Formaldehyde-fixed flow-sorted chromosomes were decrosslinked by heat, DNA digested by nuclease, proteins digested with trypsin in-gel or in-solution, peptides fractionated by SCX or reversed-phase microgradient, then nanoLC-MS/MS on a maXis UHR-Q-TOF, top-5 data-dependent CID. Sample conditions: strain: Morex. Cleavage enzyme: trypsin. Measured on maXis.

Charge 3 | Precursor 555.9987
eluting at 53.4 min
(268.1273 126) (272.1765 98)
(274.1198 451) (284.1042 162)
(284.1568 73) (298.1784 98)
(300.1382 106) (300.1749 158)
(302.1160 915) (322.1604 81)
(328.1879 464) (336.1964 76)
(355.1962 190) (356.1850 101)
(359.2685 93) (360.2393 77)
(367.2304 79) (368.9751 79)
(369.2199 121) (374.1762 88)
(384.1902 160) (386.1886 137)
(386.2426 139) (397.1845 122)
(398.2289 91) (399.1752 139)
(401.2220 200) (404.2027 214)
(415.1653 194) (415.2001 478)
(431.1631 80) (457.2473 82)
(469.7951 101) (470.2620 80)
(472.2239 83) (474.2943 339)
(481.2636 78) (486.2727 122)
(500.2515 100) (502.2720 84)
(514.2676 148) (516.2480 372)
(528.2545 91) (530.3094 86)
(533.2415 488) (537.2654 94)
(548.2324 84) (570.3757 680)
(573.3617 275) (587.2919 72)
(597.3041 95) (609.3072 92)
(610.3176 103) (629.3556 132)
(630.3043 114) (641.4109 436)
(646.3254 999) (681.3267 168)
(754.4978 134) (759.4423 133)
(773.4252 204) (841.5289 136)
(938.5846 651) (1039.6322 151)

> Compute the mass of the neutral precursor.
Neutral mass = 3 × (m/z − 1.00728) = 1664.974 Da.

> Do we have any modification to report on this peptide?
No, there is none to report.

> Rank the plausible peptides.
VLDWLTPSIAPLKGR
Conf.: very strong, 99%

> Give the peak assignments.
298.1784 (int(PSI)), 328.1879 (b3), 360.2393 (y3), 401.2220 (int(WLT)), 415.2001 (int(LDW)), 469.7951 (y9²⁺), 486.2727 (a4), 514.2676 (b4), 516.2480 (int(DWLT)), 570.3757 (y5), 641.4109 (y6), 754.4978 (y7), 841.5289 (y8), 938.5846 (y9), 1039.6322 (y10)

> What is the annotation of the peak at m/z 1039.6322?
Assignment for m/z 1039.6322: y10, i.e. the last 10 residues (TPSIAPLKGR), charge 1+.

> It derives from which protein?
Alanine--tRNA ligase (LOC123448252, A0A8I6XNS1), residues 959 to 973; the same sequence is also encoded elsewhere (other genes: 2).